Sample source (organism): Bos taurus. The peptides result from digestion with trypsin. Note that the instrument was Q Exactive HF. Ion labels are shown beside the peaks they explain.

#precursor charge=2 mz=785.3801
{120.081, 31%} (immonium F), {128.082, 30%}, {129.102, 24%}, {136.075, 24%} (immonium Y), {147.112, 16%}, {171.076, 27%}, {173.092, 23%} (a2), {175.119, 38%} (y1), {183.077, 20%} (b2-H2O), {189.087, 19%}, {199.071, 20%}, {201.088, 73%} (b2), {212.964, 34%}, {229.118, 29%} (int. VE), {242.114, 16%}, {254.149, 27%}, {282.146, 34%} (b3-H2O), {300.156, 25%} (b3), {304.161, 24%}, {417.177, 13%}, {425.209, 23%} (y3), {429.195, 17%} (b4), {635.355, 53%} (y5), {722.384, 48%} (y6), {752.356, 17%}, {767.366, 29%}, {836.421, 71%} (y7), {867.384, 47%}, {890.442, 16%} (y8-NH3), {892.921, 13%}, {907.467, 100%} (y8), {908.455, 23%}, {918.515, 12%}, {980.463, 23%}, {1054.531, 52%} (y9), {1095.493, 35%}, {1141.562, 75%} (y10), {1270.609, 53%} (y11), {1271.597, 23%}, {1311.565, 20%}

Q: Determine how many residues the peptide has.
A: 14 residues in total.

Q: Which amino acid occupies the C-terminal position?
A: That is arginine (R).

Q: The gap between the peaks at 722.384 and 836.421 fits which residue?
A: A difference of 114.037 is observed; it matches asparagine (N), residue mass 114.043.

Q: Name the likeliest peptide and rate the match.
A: {"EAVESFANSPLSYR": "99%"}

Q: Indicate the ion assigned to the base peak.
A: That peak, m/z 907.467, is y8: the last 8 residues (ANSPLSYR), charge 1+.

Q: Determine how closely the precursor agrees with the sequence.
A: The error is -0.9 ppm relative to the theoretical m/z of 785.3808.